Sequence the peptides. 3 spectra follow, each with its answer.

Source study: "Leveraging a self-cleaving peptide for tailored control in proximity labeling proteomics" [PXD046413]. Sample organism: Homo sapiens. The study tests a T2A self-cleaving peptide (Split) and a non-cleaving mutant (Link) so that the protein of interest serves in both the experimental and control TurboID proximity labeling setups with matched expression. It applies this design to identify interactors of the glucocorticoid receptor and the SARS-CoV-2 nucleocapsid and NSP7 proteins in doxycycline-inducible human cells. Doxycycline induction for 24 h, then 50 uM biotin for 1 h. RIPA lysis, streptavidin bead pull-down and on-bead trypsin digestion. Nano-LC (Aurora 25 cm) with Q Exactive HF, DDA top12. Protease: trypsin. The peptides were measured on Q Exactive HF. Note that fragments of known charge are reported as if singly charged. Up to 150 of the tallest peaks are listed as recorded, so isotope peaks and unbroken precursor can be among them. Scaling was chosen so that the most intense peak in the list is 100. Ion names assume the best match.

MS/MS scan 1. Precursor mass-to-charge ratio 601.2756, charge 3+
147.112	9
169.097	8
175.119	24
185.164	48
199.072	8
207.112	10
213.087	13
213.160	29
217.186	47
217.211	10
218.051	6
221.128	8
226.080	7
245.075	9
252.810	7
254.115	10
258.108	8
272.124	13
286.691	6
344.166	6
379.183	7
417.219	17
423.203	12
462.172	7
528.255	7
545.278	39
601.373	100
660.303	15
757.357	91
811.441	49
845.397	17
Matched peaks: 175.119 is y1, 417.219 is y4, 545.278 is y5, 660.303 is y6, 757.357 is y7, 379.183 is y7^2, 213.160 is b2, 528.255 is y5-NH3, 185.164 is a2, 213.087 is PD internal, 258.108 is AGE internal
Likeliest peptide: LVAGEM(ox)GQNEPDQGGQR
ID confidence: 90%
Other candidates: none close
Calculated monoisotopic mass: 1800.8061 Da | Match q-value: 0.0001 | Precursor neutral mass: 1800.805 Da

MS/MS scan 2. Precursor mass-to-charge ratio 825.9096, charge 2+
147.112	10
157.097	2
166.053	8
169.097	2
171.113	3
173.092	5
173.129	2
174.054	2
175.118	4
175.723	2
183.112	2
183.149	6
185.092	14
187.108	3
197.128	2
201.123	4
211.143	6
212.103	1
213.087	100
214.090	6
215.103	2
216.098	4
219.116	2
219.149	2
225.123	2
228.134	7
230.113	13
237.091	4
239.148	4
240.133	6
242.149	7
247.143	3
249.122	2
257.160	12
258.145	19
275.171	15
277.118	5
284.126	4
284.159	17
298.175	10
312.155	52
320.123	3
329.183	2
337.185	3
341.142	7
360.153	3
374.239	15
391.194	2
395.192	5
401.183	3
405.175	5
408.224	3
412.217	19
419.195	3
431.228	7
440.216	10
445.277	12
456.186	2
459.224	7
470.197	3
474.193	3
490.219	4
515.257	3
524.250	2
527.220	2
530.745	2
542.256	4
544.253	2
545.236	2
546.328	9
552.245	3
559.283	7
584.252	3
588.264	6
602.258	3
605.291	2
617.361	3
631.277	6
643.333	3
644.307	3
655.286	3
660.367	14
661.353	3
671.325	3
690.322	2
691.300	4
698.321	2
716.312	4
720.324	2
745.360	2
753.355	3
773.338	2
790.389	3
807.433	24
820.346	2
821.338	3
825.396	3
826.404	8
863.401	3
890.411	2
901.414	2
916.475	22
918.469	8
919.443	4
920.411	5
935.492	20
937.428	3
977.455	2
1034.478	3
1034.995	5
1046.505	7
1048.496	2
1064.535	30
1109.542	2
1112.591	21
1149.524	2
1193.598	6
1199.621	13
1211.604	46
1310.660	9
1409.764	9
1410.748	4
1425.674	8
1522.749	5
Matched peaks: 175.118 is y1, 1046.505 is y8, 1193.598 is y9, 1522.749 is y12, 242.149 is b2, 329.183 is b3, 605.291 is b5, 720.324 is b6, 515.257 is y8-NH3^2, 753.355 is y12-NH3^2, 225.123 is b2-NH3, 312.155 is b3-NH3, 440.216 is b4-H2O, 588.264 is b5-NH3, 545.236 is b9-NH3^2
Likeliest peptide: QLSEFDTEREQLR
ID confidence: 90%
Other candidates: none close
Calculated monoisotopic mass: 1649.8009 Da | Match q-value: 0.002 | Precursor neutral mass: 1649.805 Da

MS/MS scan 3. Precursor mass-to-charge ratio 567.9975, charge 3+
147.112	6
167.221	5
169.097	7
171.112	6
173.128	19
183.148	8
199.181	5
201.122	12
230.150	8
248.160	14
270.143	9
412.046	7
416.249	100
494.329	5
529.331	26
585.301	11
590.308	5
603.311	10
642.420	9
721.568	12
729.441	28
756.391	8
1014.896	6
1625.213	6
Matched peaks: 147.112 is y1, 248.160 is y2, 416.249 is y4, 529.331 is y5, 642.420 is y6, 729.441 is y7, 603.311 is b6, 230.150 is y2-H2O, 585.301 is b6-H2O, 171.112 is a2, 169.097 is PA internal, 173.128 is SL-CO internal, 201.122 is SL internal, 270.143 is PAT internal
Likeliest peptide: TPIGSFLGSLSLLPATK
ID confidence: 90%
Other candidates: none close
Calculated monoisotopic mass: 1700.9713 Da | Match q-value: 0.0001 | Precursor neutral mass: 1700.971 Da